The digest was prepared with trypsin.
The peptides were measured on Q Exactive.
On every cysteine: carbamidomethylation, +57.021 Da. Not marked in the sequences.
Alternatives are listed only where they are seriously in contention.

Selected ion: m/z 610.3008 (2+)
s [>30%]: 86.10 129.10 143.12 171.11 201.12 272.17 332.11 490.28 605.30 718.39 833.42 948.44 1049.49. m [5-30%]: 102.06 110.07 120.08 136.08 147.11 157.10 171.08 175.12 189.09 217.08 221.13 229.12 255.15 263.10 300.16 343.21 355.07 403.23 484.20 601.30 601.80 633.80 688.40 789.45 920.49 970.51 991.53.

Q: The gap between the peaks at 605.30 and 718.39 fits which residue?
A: Gap 113.09: leucine or isoleucine (L/I), residue mass 113.08.

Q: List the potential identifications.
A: GLTDDLDFAPR, almost certain, 99%

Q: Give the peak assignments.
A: 175.12: y1, 272.17: y2, 343.21: y3, 490.28: y4, 605.30: y5, 718.39: y6, 833.42: y7, 1049.49: y9, 171.11: b2, 255.15: y2-17, 484.20: b5-18, 143.12: a2, 601.30: precursor-18^2, 189.09: int. TD-28, 201.12: int. DL-28, 217.08: int. TD, 229.12: int. DL, 263.10: int. DF, 332.11: int. TDD, 86.10: immonium L/I, 120.08: immonium F, 601.80: precursor-18^2 isotope

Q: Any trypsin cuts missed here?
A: Zero missed sites.